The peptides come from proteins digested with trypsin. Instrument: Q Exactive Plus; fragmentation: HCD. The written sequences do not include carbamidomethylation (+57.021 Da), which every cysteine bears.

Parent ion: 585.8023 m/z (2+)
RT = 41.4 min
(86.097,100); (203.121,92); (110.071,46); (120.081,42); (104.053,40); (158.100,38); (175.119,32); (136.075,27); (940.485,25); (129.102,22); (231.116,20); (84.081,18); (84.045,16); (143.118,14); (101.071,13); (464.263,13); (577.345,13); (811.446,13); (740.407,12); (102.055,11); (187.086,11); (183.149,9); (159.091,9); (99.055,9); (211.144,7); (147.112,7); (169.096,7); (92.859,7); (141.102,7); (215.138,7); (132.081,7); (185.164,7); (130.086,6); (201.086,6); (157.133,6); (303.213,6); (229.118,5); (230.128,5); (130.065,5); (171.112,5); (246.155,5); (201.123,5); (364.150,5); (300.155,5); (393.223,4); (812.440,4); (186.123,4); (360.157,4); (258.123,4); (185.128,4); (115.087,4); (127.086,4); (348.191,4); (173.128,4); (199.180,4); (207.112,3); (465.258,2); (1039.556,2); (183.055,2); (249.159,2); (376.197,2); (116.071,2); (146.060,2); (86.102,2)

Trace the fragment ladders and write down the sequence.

For precursor m/z 585.8023 and charge 2+: neutral mass 1169.590 Da.

y ladder (C-terminus first), start = water + proton (19.018):
y1 175.119: +156.101 = R
y2 246.155: +71.036 = A
y3 393.223: +147.068 = F
y4 464.263: +71.040 = A
y5 577.345: +113.082 = L/I
y6 740.407: +163.062 = Y
y7 811.446: +71.039 = A
y8 940.485: +129.039 = E
y9 1039.556: +99.071 = V
How far from the last y ion to MH+? 131.04 = M

b series read N-terminus first; origin at a proton (1.007):
b2 231.116: +230.109 = perhaps E + T, or M + V (order unknown)
b3 360.157: +129.041 = E

Match: MVEAYLAFAR, calculated mass 1169.590 Da. The ladders do not distinguish L from I.

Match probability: 0.99
Fragment annotation: 84.045 = Imm-E-H2O, 86.097 = Imm-L/I, 102.055 = Imm-E, 104.053 = Imm-M, 120.081 = Imm-F, 136.075 = Imm-Y, 157.133 = int(LA-CO), 175.119 = y1, 185.128 = int(LA), 201.086 = int(EA), 201.123 = int(VE-CO), 203.121 = a2, 229.118 = int(VE), 231.116 = b2, 246.155 = y2, 300.155 = int(VEA), 348.191 = int(AYL), 360.157 = b3, 364.150 = int(EAY), 376.197 = y3-NH3, 393.223 = y3, 464.263 = y4, 577.345 = y5, 740.407 = y6, 811.446 = y7, 940.485 = y8, 1039.556 = y9